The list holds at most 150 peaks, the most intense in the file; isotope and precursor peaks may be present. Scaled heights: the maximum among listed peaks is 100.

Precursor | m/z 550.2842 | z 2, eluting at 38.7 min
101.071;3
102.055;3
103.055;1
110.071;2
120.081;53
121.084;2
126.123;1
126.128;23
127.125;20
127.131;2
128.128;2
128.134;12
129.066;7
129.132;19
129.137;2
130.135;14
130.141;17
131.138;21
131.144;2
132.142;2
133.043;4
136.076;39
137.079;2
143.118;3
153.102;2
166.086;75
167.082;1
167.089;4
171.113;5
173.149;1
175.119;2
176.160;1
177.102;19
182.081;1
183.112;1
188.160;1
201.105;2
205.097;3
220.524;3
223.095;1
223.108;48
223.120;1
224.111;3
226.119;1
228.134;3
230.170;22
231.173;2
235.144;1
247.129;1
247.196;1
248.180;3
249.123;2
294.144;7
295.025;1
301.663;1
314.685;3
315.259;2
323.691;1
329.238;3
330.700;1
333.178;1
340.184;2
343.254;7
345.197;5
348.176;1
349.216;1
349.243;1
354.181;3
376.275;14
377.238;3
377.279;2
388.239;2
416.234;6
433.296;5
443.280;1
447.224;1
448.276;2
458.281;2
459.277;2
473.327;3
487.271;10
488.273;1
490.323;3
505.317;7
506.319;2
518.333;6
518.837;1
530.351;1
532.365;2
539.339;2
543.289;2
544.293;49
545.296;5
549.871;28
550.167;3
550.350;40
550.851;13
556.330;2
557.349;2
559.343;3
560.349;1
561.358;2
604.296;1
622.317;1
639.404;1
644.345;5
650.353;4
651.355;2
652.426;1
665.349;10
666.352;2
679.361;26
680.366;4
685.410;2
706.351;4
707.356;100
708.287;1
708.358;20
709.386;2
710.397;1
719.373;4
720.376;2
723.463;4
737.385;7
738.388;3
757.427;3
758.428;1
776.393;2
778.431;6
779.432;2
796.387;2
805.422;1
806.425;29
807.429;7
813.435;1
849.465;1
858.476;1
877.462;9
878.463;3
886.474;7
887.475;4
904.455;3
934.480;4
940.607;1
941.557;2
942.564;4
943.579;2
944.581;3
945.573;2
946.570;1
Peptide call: (+229.16)-DAAGYVAGF [secure]
Modified residues: a TMT 6/10/11-plex tag on the N-terminus
Elemental formula: C48[13C]4H75N10[15N]O15
Precursor error: -0.9 ppm
Cleavages seen: 8 of 8
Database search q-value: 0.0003
Neutral mass: 1098.554 Da
Specificity: one end was not made by the enzyme
Residues the ladder does not order: none
Explained peaks: b5 at 707.356; y1 at 166.086; F immonium at 120.081; b4 at 544.293; y2 at 223.108; Y immonium at 136.076; b6 at 806.425; a5 at 679.361; tag reporter at 126.128; whole tag at 230.170; tag reporter at 131.138; b5 iso1 at 708.358; tag reporter at 127.125; tag reporter at 129.132; tag reporter at 130.141; tag reporter at 130.135; tag reporter at 128.134; b3 at 487.271; b7 at 877.462; b6 iso1 at 807.429; internal-AG at 129.066; y3 at 294.144; a6 at 778.431; b2 at 416.234; b4 iso1 at 545.296; internal-VA at 171.113; b1 at 345.197; b8 at 934.480; a5 iso1 at 680.366; y1 iso1 at 167.089; y2 iso1 at 224.111; internal-VAG at 228.134; internal-VA-CO at 143.118; internal-AG-CO at 101.071; b7 iso1 at 878.463; y2-H2O at 205.097; a2 at 388.239; F immonium iso1 at 121.084; tag reporter at 127.131; Y immonium iso1 at 137.079; a3 at 459.277; tag reporter at 128.128; whole tag iso1 at 231.173; tag reporter iso1 at 132.142; a6 iso1 at 779.432; tag reporter at 129.137; tag reporter at 131.144; tag reporter at 126.123; b3 iso1 at 488.273; a7 at 849.465

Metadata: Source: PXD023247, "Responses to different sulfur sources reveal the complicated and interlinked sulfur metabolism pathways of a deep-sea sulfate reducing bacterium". The sample was prepared from Oceanidesulfovibrio marinus. Recorded for this sample: run type: fraction series; strain: CS1; material: cells. The peptides result from digestion with trypsin. Fragment spectra were generated by HCD and measured on Q Exactive Plus.